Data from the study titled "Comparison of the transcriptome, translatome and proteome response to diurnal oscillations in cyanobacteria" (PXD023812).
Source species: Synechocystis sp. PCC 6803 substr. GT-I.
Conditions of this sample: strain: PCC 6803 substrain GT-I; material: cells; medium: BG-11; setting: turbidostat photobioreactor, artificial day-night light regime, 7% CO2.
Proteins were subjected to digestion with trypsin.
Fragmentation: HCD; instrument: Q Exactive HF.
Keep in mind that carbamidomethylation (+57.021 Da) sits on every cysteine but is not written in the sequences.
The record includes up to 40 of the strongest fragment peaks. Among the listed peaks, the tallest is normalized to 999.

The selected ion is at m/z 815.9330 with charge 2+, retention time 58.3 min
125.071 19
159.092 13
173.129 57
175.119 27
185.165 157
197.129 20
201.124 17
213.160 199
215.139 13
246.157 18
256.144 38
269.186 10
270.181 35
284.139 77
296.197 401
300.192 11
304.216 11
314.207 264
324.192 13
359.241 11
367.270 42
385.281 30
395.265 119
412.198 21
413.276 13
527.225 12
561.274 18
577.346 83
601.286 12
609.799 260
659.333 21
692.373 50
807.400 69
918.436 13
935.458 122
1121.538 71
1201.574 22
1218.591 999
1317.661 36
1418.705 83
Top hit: VITVPWQDDFALAR
Conf.: secure
PTMs: none
Formula: C76H115N19O21
Calculated monoisotopic mass: 1629.8515 Da
Precursor mass error: -0.0 ppm
Bonds covered: 11 of 13
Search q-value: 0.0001
Protein: Slr0626 protein (slr0626, Q55870)
Residues: 55-68
Organism: Synechocystis sp.
Order taken from the database: V1-I2, F10-A11
What each peak is: 159.092 is Imm-W, 173.129 is internal TV-CO, 175.119 is y1, 185.165 is a2, 197.129 is internal VP, 201.124 is internal TV, 213.160 is b2, 215.139 is internal IT, 246.157 is y2, 256.144 is internal PW-CO, 284.139 is internal PW, 296.197 is b3-H2O, 314.207 is b3, 359.241 is y3, 385.281 is a4, 395.265 is b4-H2O, 412.198 is internal PWQ, 413.276 is b4, 527.225 is internal PWQD, 561.274 is y9++, 577.346 is y5, 601.286 is y10-NH3++, 609.799 is y10++, 659.333 is y11++, 692.373 is y6, 807.400 is y7, 918.436 is y8-NH3, 935.458 is y8, 1121.538 is y9, 1218.591 is y10, 1317.661 is y11, 1418.705 is y12